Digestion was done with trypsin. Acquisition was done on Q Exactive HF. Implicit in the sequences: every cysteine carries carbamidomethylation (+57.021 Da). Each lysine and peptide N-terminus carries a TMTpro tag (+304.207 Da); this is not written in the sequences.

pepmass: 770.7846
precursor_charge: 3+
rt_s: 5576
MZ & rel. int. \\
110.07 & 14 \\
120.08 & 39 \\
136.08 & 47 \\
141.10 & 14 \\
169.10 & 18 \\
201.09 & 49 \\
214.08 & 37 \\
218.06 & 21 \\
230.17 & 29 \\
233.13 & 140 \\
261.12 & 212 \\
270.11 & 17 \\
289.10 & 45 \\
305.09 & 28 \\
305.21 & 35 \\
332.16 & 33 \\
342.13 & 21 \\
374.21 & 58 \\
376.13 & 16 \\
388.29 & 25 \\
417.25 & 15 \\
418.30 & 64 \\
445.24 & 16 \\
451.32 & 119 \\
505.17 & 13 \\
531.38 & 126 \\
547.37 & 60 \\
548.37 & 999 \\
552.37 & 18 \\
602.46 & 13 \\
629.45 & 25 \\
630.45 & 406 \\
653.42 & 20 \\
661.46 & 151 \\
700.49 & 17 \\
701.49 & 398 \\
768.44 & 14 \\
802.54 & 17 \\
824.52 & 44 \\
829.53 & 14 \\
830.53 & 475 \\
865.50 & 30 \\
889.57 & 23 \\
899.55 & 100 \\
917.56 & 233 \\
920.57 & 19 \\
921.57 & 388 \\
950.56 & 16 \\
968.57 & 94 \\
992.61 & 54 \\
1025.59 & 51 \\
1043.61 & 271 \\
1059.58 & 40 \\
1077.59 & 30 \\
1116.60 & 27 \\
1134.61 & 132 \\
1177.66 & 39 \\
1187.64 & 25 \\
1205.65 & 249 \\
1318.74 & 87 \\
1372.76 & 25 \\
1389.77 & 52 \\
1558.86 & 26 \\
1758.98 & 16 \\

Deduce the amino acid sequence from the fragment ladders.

Precursor m/z 770.7846, charge 3+, neutral mass 2309.332 Da.

y series from the C-terminal end, starting value H2O + H+ (19.018):
y1 451.32: +432.30 = K(+304.21)
y2 548.37: +97.05 = P
y3 661.46: +113.09 = L/I
y4 824.52: +163.06 = Y
y5 921.57: +97.05 = P
y6 992.61: +71.04 = A
The gap from the last y ion to the whole peptide (MH+) is 1317.73, which corresponds to a gap of unknown composition

Reading from the N-terminal end, the b series starts at a proton (1.007):
b1 418.30: +417.29 = L/I with the terminal +304.21
b2 531.38: +113.08 = L/I
b3 630.45: +99.07 = V
b4 701.49: +71.04 = A
b5 830.53: +129.04 = E
b6 917.56: +87.03 = S
b7 1077.59: +160.03 = C(+57.02)
b8 1134.61: +57.02 = G
b9 1205.65: +71.04 = A
b10 1318.74: +113.09 = L/I
b11 1389.77: +71.03 = A

LLVAESCGALAPYLPK matches; calculated mass 2309.331 Da. Telling L from I takes more than these masses.

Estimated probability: 99%
Assigned peaks: immonium Y (136.08), int. AP-28 (141.10), int. AP (169.10), int. AE (201.09), int. CG (218.06), int. PY-28 (233.13), int. PY (261.12), int. CGA (289.10), int. SCG (305.09), intact tag (305.21), int. APY (332.16), int. PYL (374.21), int. SCGA (376.13), b1 (418.30), int. LAPY (445.24), y1 (451.32), b2 (531.38), y2 (548.37), a3 (602.46), b3 (630.45), y3 (661.46), b4 (701.49), a5 (802.54), y4 (824.52), b5 (830.53), a6 (889.57), b6-18 (899.55), b6 (917.56), y5 (921.57), y6 (992.61), b7-18 (1059.58), b7 (1077.59), b8-18 (1116.60), b8 (1134.61), a9 (1177.66), b9-18 (1187.64), b9 (1205.65), b10 (1318.74), b11 (1389.77)